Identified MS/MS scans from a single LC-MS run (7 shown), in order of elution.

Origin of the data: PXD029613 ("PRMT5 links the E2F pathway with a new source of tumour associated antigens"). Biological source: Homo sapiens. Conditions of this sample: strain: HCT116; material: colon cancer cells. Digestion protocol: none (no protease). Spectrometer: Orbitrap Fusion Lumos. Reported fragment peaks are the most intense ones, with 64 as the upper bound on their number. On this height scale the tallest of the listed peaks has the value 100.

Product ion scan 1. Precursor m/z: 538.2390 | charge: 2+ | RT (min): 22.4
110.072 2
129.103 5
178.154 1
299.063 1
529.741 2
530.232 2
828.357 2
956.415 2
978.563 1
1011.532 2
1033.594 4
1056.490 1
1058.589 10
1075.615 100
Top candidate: HEWTHHQT (prob. 0.90)
Chemical formula: C47H62N16O14
Mass error: +0.3 ppm
Taxon: Homo sapiens
Annotated peaks: 110.07 [Imm-H], 828.36 [b6], 956.42 [b7]

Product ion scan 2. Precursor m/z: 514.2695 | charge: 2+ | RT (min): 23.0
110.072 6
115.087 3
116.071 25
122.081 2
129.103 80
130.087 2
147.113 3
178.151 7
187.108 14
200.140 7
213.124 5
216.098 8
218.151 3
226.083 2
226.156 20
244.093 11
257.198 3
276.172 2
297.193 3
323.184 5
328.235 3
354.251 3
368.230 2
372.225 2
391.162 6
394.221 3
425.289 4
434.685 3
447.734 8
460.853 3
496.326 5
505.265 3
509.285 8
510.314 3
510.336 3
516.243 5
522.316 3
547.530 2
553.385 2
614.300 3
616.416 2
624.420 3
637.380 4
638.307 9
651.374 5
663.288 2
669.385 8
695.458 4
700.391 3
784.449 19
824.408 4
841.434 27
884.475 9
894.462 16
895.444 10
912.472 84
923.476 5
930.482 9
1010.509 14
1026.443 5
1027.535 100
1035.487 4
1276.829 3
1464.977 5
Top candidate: NEFKHGKAP (prob. 0.99)
Chemical formula: C46H70N14O13
Mass error: -0.2 ppm
Taxon: Homo sapiens
Annotated peaks: 110.07 [Imm-H], 116.07 [y1], 187.11 [y2], 200.14 [int KA], 216.10 [a2], 226.08 [b2-H2O], 244.09 [b2], 276.17 [int FK], 297.19 [y3-H2O], 323.18 [int KHG], 372.23 [y4], 391.16 [b3], 394.22 [int HGKA], 447.73 [b8-H2O 2+], 505.27 [parent-H2O 2+], 509.29 [y5], 637.38 [y6], 638.31 [b5-H2O], 784.45 [y7], 824.41 [b7-NH3], 841.43 [b7], 884.48 [a8], 894.46 [b8-H2O], 895.44 [b8-NH3], 912.47 [b8], 1027.54 [parent]

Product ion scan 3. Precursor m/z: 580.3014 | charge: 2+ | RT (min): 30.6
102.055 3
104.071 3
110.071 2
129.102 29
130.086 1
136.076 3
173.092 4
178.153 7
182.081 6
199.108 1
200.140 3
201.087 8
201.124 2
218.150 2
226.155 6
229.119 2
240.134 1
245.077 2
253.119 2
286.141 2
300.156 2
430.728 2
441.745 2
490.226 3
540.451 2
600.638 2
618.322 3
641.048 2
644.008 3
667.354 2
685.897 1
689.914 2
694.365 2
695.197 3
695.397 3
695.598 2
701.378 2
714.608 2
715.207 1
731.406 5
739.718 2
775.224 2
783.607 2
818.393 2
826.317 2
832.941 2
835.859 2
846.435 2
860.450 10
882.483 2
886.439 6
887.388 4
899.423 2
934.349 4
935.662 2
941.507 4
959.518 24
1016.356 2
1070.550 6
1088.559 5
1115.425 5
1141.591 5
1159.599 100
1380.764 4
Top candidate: AEVELKRDEA (prob. 0.99)
Chemical formula: C48H82N14O19
Mass error: +0.2 ppm
Taxon: Homo sapiens
Annotated peaks: 102.06 [Imm-E], 173.09 [a2], 201.09 [b2], 300.16 [b3], 430.73 [y7 2+], 490.23 [y4], 618.32 [y5], 731.41 [y6], 860.45 [y7], 941.51 [b8], 959.52 [y8], 1070.55 [b9], 1088.56 [y9], 1159.60 [parent]

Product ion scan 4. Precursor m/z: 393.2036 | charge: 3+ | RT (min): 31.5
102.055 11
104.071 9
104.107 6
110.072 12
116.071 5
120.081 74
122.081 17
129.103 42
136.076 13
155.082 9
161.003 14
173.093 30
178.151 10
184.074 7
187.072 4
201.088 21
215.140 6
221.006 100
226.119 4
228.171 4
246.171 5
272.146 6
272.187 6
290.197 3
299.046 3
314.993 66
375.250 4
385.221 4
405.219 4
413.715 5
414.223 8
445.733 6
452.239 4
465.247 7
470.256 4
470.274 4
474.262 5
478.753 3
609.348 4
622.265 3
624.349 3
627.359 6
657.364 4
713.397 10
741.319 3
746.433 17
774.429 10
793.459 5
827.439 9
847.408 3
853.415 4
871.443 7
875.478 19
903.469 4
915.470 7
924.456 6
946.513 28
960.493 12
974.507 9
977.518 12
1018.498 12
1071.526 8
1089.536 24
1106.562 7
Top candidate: AEIRDKNFNA (prob. 0.99)
Chemical formula: C50H80N16O17
Mass error: +0.2 ppm
Taxon: Homo sapiens
Annotated peaks: 102.06 [Imm-E], 120.08 [Imm-F], 173.09 [a2], 187.07 [y2-NH3], 201.09 [b2], 385.22 [int IRD], 405.22 [b7-H2O 2+], 414.22 [b7 2+], 470.27 [b4], 478.75 [b8-H2O 2+], 713.40 [b6], 827.44 [b7], 847.41 [y7-NH3], 946.51 [a8], 960.49 [y8-NH3], 974.51 [b8], 977.52 [y8], 1071.53 [b9-NH3], 1089.54 [y9-NH3], 1106.56 [y9]

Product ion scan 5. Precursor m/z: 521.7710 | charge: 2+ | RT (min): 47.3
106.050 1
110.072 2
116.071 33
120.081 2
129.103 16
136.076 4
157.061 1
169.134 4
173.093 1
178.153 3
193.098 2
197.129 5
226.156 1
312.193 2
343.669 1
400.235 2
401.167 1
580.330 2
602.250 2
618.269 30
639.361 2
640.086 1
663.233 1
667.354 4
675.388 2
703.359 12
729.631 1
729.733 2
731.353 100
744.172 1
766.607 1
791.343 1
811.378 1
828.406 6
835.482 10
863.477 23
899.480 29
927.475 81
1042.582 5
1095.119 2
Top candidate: REM(ox)ANLPVP (prob. 0.95)
Chemical formula: C44H75N13O14S
Mass error: -0.3 ppm
Taxon: Homo sapiens
Annotated peaks: 116.07 [y1], 197.13 [y2-H2O], 312.19 [y3], 618.27 [b5], 667.35 [b6-CH4SO], 703.36 [a6], 731.35 [b6], 811.38 [b7-NH3], 828.41 [b7], 863.48 [b8-CH4SO], 899.48 [a8], 927.48 [b8]

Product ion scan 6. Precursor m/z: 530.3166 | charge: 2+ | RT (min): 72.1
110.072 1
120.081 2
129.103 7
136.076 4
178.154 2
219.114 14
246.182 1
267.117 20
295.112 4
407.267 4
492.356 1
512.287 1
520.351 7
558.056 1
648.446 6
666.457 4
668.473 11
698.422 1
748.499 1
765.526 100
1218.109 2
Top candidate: YMPPLVIKV (prob. 0.90)
Chemical formula: C52H86N10O11S
Mass error: -1.1 ppm
Taxon: Homo sapiens
Annotated peaks: 136.08 [Imm-Y], 246.18 [y2], 267.12 [a2], 295.11 [b2], 407.27 [int PPLV], 520.35 [int PPLVI], 648.45 [int PPLVIK], 668.47 [y6], 748.50 [y7-NH3], 765.53 [y7]

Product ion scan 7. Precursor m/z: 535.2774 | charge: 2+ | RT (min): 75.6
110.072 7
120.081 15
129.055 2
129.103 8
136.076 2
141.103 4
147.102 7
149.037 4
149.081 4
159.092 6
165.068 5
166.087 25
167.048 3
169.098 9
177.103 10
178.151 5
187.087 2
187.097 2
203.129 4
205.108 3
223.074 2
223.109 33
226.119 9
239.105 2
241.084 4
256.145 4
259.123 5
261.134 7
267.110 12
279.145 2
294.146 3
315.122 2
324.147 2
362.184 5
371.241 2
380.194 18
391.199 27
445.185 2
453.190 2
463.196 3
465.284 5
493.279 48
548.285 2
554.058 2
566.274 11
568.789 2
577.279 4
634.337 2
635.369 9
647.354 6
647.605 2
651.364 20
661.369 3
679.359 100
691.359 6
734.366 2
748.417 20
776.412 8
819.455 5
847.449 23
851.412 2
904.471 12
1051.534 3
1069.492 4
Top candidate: HEIIWPAGF (prob. 0.99)
Chemical formula: C53H72N12O12
Mass error: +0.9 ppm
Taxon: Homo sapiens
Annotated peaks: 110.07 [Imm-H], 120.08 [Imm-F], 141.10 [int PA-CO], 159.09 [Imm-W], 166.09 [y1], 169.10 [int PA], 223.11 [y2], 226.12 [int PAG], 267.11 [b2], 294.15 [y3], 362.18 [b3-H2O], 380.19 [b3], 391.20 [y4], 465.28 [a4], 493.28 [b4], 577.28 [y5], 651.36 [a5], 679.36 [b5], 748.42 [a6], 776.41 [b6], 819.46 [a7], 847.45 [b7], 904.47 [b8]